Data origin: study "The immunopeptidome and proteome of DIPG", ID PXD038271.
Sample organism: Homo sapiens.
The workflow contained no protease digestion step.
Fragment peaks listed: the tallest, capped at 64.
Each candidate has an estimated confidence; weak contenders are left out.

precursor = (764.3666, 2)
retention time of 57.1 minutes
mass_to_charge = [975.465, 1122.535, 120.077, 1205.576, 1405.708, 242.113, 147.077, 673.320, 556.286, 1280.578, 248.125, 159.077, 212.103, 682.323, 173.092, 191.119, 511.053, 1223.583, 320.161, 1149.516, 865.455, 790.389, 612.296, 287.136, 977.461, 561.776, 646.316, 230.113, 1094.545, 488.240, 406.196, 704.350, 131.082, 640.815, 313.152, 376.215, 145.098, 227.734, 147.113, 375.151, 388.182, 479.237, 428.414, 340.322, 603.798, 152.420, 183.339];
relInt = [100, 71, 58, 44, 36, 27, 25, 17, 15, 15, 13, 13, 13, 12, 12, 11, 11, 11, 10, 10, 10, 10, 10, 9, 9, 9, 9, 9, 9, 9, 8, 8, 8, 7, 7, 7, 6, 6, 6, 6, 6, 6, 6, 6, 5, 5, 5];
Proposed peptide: AFTVHFSGQFTGTAG
Match probability: 0.99
Not ruled out: nothing close
Modifications: none; Molecular formula: C70H98N18O21; Calculated mass: 1526.7154 Da; Share of listed intensity explained: 62%; Bonds covered: 8 of 14; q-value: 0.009; From protein: Wilms tumor protein (WT1, P19544); Residues: 91-105; Protein's organism: Homo sapiens; Neutral mass: 1526.719 Da; Stretches of unproven order: A1-T3, V4-H5, F6-S7, G8-Q9, A14-G15
Marked peaks: 147.077 = y2, 248.125 = y3, 406.196 = y5, 320.161 = b3, 556.286 = b5, 790.389 = b7, 975.465 = b9, 488.240 = b9++, 1122.535 = b10, 561.776 = b10++, 1223.583 = b11, 612.296 = b11++, 640.815 = b12++, 230.113 = y3-H2O, 287.136 = y4-H2O, 388.182 = y5-H2O, 646.316 = y13-H2O++, 479.237 = b9-H2O++, 1205.576 = b11-H2O, 682.323 = b13-H2O++, 191.119 = a2, 1094.545 = a10, 131.082 = internal TG-CO, 145.098 = internal TA-CO, 159.077 = internal TG, 173.092 = internal TA